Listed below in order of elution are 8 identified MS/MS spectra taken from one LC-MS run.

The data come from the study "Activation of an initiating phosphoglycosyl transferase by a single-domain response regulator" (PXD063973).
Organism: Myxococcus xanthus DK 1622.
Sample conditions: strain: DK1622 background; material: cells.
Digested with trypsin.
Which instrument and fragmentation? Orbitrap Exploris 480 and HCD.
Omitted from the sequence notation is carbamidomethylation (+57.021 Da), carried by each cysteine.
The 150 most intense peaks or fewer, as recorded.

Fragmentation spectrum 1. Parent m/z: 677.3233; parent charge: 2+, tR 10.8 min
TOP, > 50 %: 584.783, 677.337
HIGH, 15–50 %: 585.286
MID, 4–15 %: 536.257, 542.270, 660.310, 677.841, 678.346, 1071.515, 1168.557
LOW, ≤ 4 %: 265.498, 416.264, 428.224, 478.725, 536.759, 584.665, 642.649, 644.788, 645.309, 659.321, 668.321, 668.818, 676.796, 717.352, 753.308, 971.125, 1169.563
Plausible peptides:
* GQPPQEGEDLQR | fairly confident
Fragment annotation:
416.264 → y3
478.725 → y8-18^2+
536.257 → y9^2+
536.759 → y9^2+ M+1
584.783 → y10^2+
585.286 → y10^2+ M+1
668.321 → precursor-18^2+
668.818 → precursor-18^2+ M+1
717.352 → y6
1071.515 → y9
1168.557 → y10
1169.563 → y10 M+1

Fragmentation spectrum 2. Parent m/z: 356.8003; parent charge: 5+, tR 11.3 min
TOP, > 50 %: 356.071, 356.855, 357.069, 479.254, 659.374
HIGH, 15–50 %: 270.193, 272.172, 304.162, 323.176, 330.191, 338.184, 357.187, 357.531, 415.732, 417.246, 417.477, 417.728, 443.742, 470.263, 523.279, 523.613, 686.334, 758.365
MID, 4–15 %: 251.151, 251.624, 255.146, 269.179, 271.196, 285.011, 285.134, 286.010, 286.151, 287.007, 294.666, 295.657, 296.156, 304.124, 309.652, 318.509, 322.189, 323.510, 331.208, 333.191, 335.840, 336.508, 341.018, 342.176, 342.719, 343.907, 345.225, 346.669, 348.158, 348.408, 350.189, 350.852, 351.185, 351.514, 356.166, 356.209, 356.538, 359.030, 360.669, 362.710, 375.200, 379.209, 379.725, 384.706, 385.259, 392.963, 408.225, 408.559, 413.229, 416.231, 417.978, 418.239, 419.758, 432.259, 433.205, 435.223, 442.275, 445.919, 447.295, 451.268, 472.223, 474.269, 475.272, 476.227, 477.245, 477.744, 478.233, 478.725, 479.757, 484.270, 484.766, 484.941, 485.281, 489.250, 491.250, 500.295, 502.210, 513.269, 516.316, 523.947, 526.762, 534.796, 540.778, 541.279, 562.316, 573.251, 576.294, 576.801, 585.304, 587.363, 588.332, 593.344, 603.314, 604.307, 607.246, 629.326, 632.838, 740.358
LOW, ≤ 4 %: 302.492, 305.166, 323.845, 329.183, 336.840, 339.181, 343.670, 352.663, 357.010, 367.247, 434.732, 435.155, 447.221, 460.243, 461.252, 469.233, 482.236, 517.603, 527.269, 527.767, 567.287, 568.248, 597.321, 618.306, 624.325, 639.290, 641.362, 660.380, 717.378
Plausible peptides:
* LVDREVSKEHAVIER | fairly confident
Fragment annotation:
286.151 → y2-18
304.162 → y2
305.166 → y2 M+1
362.710 → y6^2+
417.246 → y3
484.941 → y12^3+
516.316 → y4
523.279 → y13^3+
523.613 → y13^3+ M+1
523.947 → y13^3+ M+2
534.796 → y9^2+
597.321 → b10^2+
624.325 → b11-17^2+
632.838 → b11^2+
Looks chimeric with: RLPPEEVAR/3 at m/z 356.20, with b2 270.193, y3 345.225, b3 367.247, y4 474.269, b5 593.344, y5 603.314

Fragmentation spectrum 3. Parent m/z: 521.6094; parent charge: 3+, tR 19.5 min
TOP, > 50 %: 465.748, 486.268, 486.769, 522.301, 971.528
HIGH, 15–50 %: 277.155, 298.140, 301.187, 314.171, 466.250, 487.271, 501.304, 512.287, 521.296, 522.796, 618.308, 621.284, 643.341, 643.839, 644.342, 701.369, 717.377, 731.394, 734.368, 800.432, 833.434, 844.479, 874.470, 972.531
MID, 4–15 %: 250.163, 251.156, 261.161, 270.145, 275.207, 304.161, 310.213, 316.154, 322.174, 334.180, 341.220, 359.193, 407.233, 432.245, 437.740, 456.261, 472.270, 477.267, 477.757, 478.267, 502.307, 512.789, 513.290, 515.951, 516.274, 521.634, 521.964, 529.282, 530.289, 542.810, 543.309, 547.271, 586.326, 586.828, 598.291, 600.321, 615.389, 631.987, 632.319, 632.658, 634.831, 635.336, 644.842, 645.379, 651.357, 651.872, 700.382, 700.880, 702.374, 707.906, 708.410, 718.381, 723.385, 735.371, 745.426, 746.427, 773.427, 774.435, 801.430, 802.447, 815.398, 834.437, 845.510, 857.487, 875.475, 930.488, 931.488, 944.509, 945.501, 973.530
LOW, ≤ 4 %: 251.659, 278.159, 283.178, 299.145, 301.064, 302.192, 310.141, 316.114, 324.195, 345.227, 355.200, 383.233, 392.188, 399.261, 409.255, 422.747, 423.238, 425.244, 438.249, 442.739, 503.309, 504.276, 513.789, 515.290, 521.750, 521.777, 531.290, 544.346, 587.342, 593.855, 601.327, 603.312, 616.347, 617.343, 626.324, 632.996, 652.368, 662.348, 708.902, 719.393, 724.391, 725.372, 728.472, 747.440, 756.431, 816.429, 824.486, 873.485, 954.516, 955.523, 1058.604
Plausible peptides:
* YLDSLPTEGNKLGR | confident
Fragment annotation:
277.155 → b2
278.159 → b2 M+1
298.140 → internal LDS-18
299.145 → internal LDS-18 M+1
316.154 → internal LDS
345.227 → y3
437.740 → y8^2+
477.267 → y9-18^2+
477.757 → y9-17^2+
486.268 → y9^2+
486.769 → y9^2+ M+1
487.271 → y9^2+ M+2
542.810 → y10^2+
543.309 → y10^2+ M+1
586.326 → y11^2+
586.828 → y11^2+ M+1
634.831 → y12-18^2+
635.336 → y12-18^2+ M+1
643.839 → y12^2+
644.342 → y12^2+ M+1
644.842 → y12^2+ M+2
700.382 → y13^2+
700.880 → y13^2+ M+1
773.427 → y7
774.435 → y7 M+1
874.470 → y8
875.475 → y8 M+1
971.528 → y9
972.531 → y9 M+1
973.530 → y9 M+2
Looks chimeric with: FLDKLAGVTDPEKK/3 at m/z 520.96, with b2 261.161, y2 275.207, y4 501.304, y6 717.377, b7 745.426, y9 944.509

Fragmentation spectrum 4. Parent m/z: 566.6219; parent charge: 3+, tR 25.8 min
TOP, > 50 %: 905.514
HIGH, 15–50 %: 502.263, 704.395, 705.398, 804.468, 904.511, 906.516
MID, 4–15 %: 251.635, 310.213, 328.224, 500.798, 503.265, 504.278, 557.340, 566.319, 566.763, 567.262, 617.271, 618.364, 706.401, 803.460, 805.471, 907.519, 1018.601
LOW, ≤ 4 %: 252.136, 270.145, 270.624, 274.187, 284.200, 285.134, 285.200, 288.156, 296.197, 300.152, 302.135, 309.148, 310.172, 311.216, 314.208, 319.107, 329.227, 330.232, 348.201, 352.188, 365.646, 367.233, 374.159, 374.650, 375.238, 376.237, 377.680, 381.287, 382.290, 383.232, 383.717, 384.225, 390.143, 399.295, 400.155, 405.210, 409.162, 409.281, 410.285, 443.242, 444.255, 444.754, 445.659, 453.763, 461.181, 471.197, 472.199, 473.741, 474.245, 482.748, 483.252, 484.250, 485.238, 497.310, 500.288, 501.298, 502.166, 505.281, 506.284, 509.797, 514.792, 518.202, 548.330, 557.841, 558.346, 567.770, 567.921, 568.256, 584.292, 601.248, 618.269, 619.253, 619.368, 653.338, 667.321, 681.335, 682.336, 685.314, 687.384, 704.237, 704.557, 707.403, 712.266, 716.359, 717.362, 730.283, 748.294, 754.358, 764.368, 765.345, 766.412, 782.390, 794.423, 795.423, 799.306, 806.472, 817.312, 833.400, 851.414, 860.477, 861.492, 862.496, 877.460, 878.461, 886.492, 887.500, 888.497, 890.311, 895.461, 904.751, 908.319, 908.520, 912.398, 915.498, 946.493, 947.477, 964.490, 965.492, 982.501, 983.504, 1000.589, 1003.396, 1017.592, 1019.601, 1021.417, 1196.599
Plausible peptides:
* LPHFADLTSVDPTER | fairly confident
Fragment annotation:
251.635 → y4^2+
252.136 → y4^2+ M+1
309.148 → y5^2+
348.201 → b3
405.210 → y3
482.748 → b9-18^2+
483.252 → b9-18^2+ M+1
484.250 → y4-18
485.238 → y4-17
502.263 → y4
503.265 → y4 M+1
653.338 → a6
667.321 → y12-17^2+
681.335 → b6
682.336 → b6 M+1
716.359 → y6
717.362 → y6 M+1
794.423 → b7
795.423 → b7 M+1
877.460 → b8-18
878.461 → b8-18 M+1
895.461 → b8
964.490 → b9-18
965.492 → b9-18 M+1
982.501 → b9
983.504 → b9 M+1
1196.599 → b11
Looks chimeric with: IITVSLETVR/2 at m/z 565.84, with y2 274.187, b3 328.224, y3 375.238, y4 504.278, y6 704.395, y7 803.460, y8 904.511, y9 1017.592

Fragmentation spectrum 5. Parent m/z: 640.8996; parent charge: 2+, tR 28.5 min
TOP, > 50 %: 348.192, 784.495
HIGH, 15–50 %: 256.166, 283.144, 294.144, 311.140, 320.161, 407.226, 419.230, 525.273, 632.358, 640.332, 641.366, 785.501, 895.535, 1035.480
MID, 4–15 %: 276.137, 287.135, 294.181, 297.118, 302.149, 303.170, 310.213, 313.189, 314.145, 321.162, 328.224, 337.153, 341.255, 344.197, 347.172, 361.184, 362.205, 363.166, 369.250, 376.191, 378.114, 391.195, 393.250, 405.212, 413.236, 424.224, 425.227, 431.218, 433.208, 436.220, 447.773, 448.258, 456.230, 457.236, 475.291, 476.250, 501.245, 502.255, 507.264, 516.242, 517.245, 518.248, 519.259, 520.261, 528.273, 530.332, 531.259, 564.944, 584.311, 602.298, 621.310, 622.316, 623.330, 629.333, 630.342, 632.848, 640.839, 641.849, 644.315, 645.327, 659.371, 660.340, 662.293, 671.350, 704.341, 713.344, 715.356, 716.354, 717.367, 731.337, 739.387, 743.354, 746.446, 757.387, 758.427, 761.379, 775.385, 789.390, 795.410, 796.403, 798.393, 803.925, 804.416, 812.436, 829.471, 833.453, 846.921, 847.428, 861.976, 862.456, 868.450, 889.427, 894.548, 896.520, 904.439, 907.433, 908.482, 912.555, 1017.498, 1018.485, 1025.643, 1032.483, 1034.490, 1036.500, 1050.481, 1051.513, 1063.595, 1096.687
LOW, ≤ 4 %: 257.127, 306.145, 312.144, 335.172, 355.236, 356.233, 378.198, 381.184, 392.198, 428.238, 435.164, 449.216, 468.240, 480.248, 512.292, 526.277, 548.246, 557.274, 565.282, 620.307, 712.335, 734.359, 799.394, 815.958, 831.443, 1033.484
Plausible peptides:
* ALAIQPIVLQSK | confident
Fragment annotation:
256.166 → b3
310.213 → internal PIV
313.189 → internal AIQ
341.255 → a4
344.197 → y3-18
362.205 → y3
369.250 → b4
447.773 → y8-18^2+
475.291 → y4
784.495 → y7
785.501 → y7 M+1
894.548 → y8-18
895.535 → y8-17
912.555 → y8
1025.643 → y9
1096.687 → y10

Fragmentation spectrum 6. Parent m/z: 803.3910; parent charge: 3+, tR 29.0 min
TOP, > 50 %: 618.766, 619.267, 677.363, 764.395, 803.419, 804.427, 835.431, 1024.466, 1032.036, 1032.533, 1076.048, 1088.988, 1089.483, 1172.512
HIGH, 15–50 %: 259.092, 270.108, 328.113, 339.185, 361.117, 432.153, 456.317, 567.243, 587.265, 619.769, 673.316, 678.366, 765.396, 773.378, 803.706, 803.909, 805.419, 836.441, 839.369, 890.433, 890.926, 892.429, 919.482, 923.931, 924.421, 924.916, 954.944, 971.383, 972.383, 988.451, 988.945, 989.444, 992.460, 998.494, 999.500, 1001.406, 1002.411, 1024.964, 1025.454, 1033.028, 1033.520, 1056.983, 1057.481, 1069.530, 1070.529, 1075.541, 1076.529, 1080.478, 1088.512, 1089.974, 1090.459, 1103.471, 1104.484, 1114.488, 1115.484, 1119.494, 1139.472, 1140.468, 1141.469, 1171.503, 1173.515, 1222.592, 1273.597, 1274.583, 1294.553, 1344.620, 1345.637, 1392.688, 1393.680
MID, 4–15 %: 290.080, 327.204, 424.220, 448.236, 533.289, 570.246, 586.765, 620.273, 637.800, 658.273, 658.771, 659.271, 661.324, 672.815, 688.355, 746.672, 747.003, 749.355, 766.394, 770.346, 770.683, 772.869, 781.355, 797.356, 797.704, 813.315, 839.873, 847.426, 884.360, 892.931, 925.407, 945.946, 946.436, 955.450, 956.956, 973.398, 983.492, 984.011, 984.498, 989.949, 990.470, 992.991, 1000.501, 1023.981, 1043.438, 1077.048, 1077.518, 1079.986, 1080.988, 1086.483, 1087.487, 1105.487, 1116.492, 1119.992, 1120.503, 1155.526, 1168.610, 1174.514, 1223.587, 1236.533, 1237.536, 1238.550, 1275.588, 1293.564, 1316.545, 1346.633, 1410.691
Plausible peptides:
* EESPENLLRGDVAYASPEYLR | fairly confident
Fragment annotation:
259.092 → b2
328.113 → b3-18
339.185 → y5^2+
661.324 → b12-18^2+
677.363 → y5
678.366 → y5 M+1
688.355 → y18^3+
764.395 → y6
765.396 → y6 M+1
766.394 → y6 M+2
805.419 → y14^2+
835.431 → y7
836.441 → y7 M+1
998.494 → y8
999.500 → y8 M+1
1000.501 → y8 M+2
1032.036 → y18^2+
1032.533 → y18^2+ M+1
1033.028 → y18^2+ M+2
1069.530 → y9
1070.529 → y9 M+1
1075.541 → y19^2+
1076.048 → y19^2+ M+1
1168.610 → y10
1392.688 → b13-18
1393.680 → b13-18 M+1
1410.691 → b13

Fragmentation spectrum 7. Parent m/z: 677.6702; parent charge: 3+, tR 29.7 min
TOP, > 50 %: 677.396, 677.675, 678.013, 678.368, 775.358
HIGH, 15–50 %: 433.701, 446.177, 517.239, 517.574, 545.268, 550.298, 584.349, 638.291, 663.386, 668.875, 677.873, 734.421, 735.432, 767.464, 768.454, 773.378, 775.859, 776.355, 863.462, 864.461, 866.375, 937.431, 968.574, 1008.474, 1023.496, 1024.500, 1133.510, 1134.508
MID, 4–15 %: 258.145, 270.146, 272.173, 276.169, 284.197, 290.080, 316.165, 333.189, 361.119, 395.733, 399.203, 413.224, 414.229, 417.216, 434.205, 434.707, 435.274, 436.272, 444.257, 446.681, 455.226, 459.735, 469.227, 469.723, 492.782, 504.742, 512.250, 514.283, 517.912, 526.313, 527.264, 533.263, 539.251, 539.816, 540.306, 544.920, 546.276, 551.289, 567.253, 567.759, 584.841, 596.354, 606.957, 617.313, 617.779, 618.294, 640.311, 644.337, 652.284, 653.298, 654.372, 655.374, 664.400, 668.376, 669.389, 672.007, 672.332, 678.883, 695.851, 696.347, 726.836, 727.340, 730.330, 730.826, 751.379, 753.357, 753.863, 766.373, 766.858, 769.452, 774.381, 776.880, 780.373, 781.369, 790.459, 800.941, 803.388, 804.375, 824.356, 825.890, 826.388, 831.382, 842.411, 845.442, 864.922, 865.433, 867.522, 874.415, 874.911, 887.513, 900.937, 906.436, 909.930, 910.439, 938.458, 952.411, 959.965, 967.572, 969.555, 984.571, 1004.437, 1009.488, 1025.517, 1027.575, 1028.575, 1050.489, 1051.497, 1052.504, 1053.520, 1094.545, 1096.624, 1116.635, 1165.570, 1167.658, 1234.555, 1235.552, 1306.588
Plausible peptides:
* LVAPTPFATPAHEDFFDR | fairly confident
Fragment annotation:
284.197 → b3
567.253 → y9^2+
567.759 → y9^2+ M+1
606.957 → y16^3+
617.779 → y10^2+
653.298 → y11^2+
672.007 → precursor-17^3+
677.675 → precursor^3+
678.013 → precursor^3+ M+1
726.836 → y12^2+
727.340 → y12^2+ M+1
766.858 → y13-17^2+
775.358 → y13^2+
775.859 → y13^2+ M+1
776.355 → y13^2+ M+2
825.890 → y14^2+
826.388 → y14^2+ M+1
874.415 → y15^2+
874.911 → y15^2+ M+1
900.937 → y16-18^2+
909.930 → y16^2+
910.439 → y16^2+ M+1
1133.510 → y9
1134.508 → y9 M+1
1234.555 → y10
1235.552 → y10 M+1
Looks chimeric with: TAHQAEIDAACEAIDFIR/3 at m/z 677.66, with y3 435.274, y4 550.298, b6 638.291, y5 663.386, y6 734.421, b7 751.379, y7 863.462, b10 1008.474, y8 1023.496, y10 1165.570

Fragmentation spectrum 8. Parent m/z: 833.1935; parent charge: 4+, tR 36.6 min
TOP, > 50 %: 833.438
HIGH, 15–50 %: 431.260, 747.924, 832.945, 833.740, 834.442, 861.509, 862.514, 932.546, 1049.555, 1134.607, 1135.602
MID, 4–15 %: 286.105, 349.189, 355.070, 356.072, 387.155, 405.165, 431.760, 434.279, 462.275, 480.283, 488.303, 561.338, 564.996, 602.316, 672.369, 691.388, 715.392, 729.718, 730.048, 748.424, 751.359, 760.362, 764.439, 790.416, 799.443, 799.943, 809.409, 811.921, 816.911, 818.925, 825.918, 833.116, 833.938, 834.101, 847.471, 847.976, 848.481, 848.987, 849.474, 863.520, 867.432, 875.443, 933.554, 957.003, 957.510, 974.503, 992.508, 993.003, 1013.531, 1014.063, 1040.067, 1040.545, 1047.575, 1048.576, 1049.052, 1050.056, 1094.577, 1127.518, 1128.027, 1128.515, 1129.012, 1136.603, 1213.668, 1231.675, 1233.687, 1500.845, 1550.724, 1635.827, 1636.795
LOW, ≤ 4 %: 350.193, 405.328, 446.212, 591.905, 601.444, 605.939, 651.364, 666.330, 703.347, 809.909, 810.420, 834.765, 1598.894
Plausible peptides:
* TDSTPVDAPKPLPTQSPPPGLVSDAPLYDLLK | fairly confident
Fragment annotation:
286.105 → b3-18
349.189 → internal PPPG
350.193 → internal PPPG M+1
387.155 → b4-18
405.165 → b4
431.260 → y7^2+
431.760 → y7^2+ M+1
462.275 → internal PPPGL
488.303 → y4
561.338 → internal PPPGLV
602.316 → internal PLYDL
651.364 → y5
799.443 → y15^2+
799.943 → y15^2+ M+1
809.409 → b16-18^2+
809.909 → b16-18^2+ M+1
847.976 → y16^2+
848.481 → y24^3+
861.509 → y7
862.514 → y7 M+1
863.520 → y7 M+2
932.546 → y8
933.554 → y8 M+1
992.508 → b20^2+
993.003 → b20^2+ M+1
1040.545 → b21-17^2+
1047.575 → y9
1048.576 → y9 M+1
1049.052 → b21^2+
1134.607 → y10
1135.602 → y10 M+1
1136.603 → y10 M+2
1233.687 → y11
1500.845 → y14
1635.827 → b16